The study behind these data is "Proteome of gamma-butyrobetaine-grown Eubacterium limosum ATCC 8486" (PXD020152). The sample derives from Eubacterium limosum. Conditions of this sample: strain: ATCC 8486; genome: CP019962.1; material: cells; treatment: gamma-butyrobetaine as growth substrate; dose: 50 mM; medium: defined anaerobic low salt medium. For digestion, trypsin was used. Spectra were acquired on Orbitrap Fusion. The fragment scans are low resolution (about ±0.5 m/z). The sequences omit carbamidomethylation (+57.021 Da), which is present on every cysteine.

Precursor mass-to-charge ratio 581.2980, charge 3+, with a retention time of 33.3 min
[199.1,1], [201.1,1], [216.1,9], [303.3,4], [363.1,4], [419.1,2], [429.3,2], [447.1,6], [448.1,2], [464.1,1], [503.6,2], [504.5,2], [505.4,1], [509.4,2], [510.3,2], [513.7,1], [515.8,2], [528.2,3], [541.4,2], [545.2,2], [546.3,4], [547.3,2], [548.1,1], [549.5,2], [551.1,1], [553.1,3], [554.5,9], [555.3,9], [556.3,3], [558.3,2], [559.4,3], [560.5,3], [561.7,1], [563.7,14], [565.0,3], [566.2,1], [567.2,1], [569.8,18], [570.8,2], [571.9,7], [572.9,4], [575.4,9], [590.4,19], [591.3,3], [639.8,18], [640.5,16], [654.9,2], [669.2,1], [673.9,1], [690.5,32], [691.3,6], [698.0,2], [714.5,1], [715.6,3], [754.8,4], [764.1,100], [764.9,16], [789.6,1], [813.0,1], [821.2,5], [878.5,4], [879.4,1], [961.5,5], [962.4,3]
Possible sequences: {"TNFTVGDLTIDFDKR": 0.99}
Modified residues: none
Calculated mass: 1740.8683 Da
Backbone bonds with an ion: 6 of 14
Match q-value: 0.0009
Protein's organism: Eubacterium limosum
Measured neutral mass: 1740.872 Da
Residues whose order the peaks leave open: G6-D13, K14-R15
Peak labels:
mz,ion
764.1,y13++
690.5,y12++
590.4,y10++
639.8,y11++
216.1,b2+
575.4,precursor-H2O+++
447.1,b4-NH3+
821.2,y14++
546.3,b5-NH3+
363.1,b3+
303.3,y2+
545.2,b5-H2O+
547.3,b5-NH3+ 13C